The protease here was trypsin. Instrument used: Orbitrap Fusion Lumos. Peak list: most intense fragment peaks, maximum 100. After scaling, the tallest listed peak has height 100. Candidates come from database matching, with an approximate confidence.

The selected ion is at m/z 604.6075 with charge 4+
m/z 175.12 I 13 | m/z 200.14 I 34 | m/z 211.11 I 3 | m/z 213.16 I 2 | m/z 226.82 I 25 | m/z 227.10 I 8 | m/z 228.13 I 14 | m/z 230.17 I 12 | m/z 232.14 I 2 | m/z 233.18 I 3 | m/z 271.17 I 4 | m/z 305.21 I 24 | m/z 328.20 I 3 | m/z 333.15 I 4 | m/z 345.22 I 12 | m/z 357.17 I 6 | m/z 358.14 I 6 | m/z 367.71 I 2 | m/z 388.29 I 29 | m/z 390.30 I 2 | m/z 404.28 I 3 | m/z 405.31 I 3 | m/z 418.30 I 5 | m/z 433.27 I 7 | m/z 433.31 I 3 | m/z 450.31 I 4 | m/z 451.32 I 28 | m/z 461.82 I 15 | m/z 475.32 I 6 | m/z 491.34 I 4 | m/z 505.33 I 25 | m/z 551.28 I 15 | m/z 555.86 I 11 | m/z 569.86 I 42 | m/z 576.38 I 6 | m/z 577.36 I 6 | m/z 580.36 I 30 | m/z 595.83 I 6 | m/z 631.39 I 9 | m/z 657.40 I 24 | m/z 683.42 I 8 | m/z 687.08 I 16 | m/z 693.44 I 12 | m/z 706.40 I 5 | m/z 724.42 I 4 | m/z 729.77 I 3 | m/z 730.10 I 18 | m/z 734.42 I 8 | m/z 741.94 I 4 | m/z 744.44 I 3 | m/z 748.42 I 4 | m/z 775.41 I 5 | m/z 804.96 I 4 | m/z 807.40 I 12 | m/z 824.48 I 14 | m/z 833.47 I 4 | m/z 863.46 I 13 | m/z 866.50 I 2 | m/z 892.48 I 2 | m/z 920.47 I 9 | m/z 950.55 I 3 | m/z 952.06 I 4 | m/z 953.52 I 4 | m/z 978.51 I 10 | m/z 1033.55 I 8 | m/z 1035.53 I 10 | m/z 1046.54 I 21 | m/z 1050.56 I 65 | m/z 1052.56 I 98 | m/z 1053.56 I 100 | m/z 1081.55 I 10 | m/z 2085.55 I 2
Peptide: NLESGK[TMTpro]K[TMTpro]PEMIEK[TMTpro]
Probability correct: 99%
Close rivals: n/a
Modified residues: a TMTpro tag on K6, a TMTpro tag on K7 and a TMTpro tag on K13; Molecular formula: C88[13C]21H186N20[15N]6O31S; Mass error: -0.7 ppm; Cleavages seen: 9 of 12; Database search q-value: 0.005; Protein: Elongation factor Ts (tsf, P61331); Organism: Bdellovibrio bacteriovorus; Observed mass: 2414.401 Da
Annotated peaks:
a2: 200.14
y2: 580.36
y1: 451.32
tag ion: 305.21
y11 3+: 730.10
y10 3+: 687.08
b2: 228.13
y4: 824.48
y3: 693.44
y6-NH3: 1033.55
b7 2+: 683.42
SGK[TMTpro] internal: 577.36
PEM internal: 358.14
b3: 357.17
ESGK[TMTpro] internal: 706.40
y7 2+: 741.94
y5: 953.52
y1-H2O: 433.31
b2-NH3: 211.11